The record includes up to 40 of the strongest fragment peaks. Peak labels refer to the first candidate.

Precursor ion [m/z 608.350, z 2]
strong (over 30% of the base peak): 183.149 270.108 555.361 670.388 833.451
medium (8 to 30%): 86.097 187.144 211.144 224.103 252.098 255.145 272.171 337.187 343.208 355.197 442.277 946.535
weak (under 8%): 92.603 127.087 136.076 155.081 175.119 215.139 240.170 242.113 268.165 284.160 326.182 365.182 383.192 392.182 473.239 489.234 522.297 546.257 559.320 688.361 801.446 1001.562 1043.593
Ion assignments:
y5 559.320
y6 +E 688.361
y7 +L 801.446
y9 +SI 1001.562
b2 +TI 215.139
b3-H2O 284.160
a2 187.144
immonium L/I 86.097
First choice: TISILEGLQNK
Confidence: very likely
Modified residues: none
Explained intensity: 11%
Bonds covered: 4 of 10
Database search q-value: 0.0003
Precursor neutral mass: 1214.685 Da
Probably co-isolated: DGPIYDLVAPR [z=2] - y1 175.119, b3 270.108, y2 272.171, y3 343.208, b4 383.192, y4 442.277, b5 546.257, y5 555.361, y6 670.388, y7 833.451, y8 946.535, y9 1043.593

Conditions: Derived from Segatella baroniae B14. Sample conditions: strain: B14; material: cells; medium: M2-B. Digestion: trypsin. Mass spectrometer Q Exactive HF, fragmentation HCD.